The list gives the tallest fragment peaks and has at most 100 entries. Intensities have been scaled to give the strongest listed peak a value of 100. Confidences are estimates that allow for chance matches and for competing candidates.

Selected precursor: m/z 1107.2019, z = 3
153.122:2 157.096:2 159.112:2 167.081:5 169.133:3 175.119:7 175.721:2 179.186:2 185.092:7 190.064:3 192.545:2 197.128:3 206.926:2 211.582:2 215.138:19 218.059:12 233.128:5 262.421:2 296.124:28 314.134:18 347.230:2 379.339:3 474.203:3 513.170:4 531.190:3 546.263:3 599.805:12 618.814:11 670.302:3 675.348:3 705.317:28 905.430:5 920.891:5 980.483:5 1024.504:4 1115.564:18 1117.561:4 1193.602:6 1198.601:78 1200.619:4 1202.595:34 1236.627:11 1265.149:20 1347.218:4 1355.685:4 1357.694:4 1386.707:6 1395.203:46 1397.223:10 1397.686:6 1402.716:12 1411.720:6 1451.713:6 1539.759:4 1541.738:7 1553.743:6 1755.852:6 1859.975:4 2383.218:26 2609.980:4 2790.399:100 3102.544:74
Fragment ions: 157.10 int(PS-CO), 167.08 int(PS-H2O), 175.12 y1, 185.09 int(PS), 190.06 a2, 218.06 b2, 296.12 y4-NH3^2, 314.13 int(PSE), 513.17 b5-H2O, 531.19 b5, 705.32 y5, 905.43 y7, 1115.56 y9, 1202.60 y10, 1265.15 y23^2, 1386.71 y25-NH3^2, 1395.20 y25^2, 1402.72 y12, 1539.76 y13, 3102.54 y28
Likeliest peptide: GC(+57.02)PSEPYFGSLSALVSQHSISPISLPC(+57.02)C(+57.02)LR
Chance of being right: 90%
Mods: carbamidomethylation on C2, carbamidomethylation on C27 and carbamidomethylation on C28 | Elemental formula: C144H227N39O45S3 | Calculated mass: 3318.5835 Da | Matched intensity: 46% | Protein match: Tensin-2 (TNS2, Q63HR2) | Residues: 1215-1244 | Observed mass: 3318.584 Da

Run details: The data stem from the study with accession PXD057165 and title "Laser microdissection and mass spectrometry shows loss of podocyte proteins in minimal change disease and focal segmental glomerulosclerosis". Source species: Homo sapiens. The sample: material: kidney glomeruli (laser-microdissected, FFPE biopsy); clinical group: membranous nephropathy. Protein cleavage by trypsin. The experiment used Q Exactive as its mass spectrometer.